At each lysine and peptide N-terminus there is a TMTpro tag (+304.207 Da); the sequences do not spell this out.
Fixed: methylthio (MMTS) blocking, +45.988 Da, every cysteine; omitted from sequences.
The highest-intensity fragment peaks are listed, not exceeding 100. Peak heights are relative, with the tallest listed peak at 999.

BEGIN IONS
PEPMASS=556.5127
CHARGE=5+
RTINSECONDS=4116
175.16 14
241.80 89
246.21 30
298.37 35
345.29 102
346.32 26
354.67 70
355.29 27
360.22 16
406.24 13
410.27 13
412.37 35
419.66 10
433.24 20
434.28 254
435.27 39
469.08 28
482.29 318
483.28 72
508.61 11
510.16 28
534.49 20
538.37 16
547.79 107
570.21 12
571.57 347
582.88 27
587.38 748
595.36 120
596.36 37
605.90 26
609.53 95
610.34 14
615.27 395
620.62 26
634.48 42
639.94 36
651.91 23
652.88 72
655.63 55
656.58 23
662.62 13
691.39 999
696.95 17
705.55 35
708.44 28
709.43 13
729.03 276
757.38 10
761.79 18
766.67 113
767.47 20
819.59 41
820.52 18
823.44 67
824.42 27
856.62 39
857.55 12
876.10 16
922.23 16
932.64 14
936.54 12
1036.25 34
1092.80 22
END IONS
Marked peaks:
m/z 691.39: b3
m/z 615.27: b14+++
m/z 571.57: b13+++
m/z 482.29: y4
m/z 729.03: b17+++
m/z 434.28: b1
m/z 595.36: y5
m/z 766.67: b18+++
m/z 547.79: b12+++
m/z 345.29: y3
m/z 241.80: y4++
m/z 483.28: y4 isotope
m/z 823.44: y7
m/z 435.27: b1 isotope
m/z 856.62: b13++
m/z 596.36: y5 isotope
m/z 298.37: y5++
m/z 246.21: y2
m/z 708.44: y6
m/z 824.42: y7 isotope
m/z 1092.80: b17++
m/z 709.43: y6 isotope
Candidates, best first:
1) ETRPRPSQPSSLAMLDLLHVAR, 99%
Modified residues: only the fixed ones
Molecular formula: C114[13C]7H205N35[15N]2O35S
Explained intensity: 66%
Protein: ALK tyrosine kinase receptor (ALK, Q9UM73)
Taxon: Homo sapiens
Neutral mass: 2777.527 Da
Residues the ladder does not order: T2-R3, P4-L12, A21-R22

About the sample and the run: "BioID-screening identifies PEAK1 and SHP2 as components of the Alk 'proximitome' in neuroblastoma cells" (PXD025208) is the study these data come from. The specimen is from Homo sapiens. Recorded for this sample: strain: neuroblastoma cell line expressing inducible ALK-BirA*; material: cells; extract: streptavidin pull-down of biotinylated proteins. Digestion protease: trypsin. The peptide ions were fragmented by CID; the mass spectrometer was Orbitrap Fusion Lumos. Low-resolution MS/MS; allow 0.5 m/z on fragment masses.